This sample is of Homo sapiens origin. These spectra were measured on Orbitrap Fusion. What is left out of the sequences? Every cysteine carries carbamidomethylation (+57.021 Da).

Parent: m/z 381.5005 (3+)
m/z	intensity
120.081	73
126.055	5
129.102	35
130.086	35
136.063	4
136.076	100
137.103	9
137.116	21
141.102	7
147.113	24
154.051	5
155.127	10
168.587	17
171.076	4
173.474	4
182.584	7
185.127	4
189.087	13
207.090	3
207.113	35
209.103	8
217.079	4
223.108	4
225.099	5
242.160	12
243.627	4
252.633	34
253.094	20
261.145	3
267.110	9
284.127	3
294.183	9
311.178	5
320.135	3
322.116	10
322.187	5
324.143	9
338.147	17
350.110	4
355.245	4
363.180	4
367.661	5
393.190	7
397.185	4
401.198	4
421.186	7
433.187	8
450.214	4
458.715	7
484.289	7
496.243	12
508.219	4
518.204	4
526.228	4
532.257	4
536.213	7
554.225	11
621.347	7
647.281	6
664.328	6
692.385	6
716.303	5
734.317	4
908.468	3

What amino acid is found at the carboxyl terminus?
Lysine, symbol K.

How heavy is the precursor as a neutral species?
Applying (m/z − 1.00728) × 3 yields 1141.480 Da.

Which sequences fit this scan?
KDHS[+79.9663]VDSFK
Confidence: 0.95

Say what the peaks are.
immonium F at 120.081 | y1-H2O at 129.102 | y1-NH3 at 130.086 | y1 at 147.113 | b3-NH3++ at 182.584 | y2 at 294.183 | b5++ at 324.143 | b3-H2O at 363.180 | y7-H3PO4++ at 401.198 | b4-H3PO4 at 450.214 | y8-H3PO4++ at 458.715 | y4 at 496.243 | b6-H3PO4 at 664.328

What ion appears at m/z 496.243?
The ion y4 accounts for m/z 496.243: the last 4 residues (DSFK), charge 1+.